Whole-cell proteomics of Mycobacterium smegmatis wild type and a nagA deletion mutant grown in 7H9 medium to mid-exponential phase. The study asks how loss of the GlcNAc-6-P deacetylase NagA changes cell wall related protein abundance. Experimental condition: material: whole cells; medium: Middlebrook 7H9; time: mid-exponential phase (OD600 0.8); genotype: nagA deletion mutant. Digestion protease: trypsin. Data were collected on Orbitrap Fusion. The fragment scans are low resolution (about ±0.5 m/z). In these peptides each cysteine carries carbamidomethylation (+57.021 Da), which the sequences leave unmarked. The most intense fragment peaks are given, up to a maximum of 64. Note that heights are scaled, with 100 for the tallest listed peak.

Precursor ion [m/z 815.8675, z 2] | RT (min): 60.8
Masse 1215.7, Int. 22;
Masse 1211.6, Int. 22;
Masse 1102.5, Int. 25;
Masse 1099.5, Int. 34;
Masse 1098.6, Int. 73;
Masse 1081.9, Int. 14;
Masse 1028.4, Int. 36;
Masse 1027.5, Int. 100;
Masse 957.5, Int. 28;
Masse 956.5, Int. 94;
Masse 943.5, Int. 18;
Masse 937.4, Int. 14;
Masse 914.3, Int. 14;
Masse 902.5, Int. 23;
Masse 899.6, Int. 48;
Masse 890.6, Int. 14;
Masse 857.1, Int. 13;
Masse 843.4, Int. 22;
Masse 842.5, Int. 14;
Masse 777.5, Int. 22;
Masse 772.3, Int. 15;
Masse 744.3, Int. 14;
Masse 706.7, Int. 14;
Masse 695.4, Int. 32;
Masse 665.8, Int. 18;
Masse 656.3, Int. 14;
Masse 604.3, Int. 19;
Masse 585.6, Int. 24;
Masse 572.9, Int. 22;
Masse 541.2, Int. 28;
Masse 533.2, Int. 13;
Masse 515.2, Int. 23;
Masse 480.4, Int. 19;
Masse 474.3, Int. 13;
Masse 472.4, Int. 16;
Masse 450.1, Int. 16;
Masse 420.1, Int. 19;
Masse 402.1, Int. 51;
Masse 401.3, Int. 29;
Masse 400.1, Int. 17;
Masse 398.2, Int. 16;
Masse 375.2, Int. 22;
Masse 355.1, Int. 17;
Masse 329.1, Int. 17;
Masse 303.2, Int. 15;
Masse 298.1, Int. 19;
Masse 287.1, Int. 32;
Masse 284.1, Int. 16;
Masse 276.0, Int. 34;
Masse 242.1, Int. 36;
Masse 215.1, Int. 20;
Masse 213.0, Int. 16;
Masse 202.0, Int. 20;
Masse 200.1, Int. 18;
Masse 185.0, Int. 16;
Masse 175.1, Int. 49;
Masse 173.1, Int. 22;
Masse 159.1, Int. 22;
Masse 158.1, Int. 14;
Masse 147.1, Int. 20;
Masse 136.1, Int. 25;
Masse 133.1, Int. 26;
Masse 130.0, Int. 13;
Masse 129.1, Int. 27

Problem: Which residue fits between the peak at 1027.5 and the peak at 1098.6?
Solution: Difference 71.1, in line with alanine (A) (residue mass 71.0).

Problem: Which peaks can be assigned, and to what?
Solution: {"175.1": "y_1", "480.4": "y_4", "695.4": "y_7", "842.5": "y_8", "899.6": "y_9", "956.5": "y_10", "1027.5": "y_11", "1098.6": "y_12", "1211.6": "y_13", "276.0": "b_2", "420.1": "b_4", "533.2": "b_5", "604.3": "b_6", "158.1": "y_1-NH3", "402.1": "b_4-H2O", "515.2": "b_5-H2O", "136.1": "immonium Y", "957.5": "y_10 iso1", "1028.4": "y_11 iso1", "1099.5": "y_12 iso1"}

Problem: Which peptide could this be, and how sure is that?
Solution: DCGSLAAGGFGSAAAYR
Confidence: high, 99%

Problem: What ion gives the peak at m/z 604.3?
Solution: The signal at m/z 604.3 corresponds to b_6, namely the first 6 residues (DCGSLA), charge 1+.

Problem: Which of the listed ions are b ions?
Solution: b2, b4, b5 and b6.

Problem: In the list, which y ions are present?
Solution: y1, y4, y7, y8, y9, y10, y11, y12 and y13.

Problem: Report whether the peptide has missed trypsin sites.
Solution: Zero.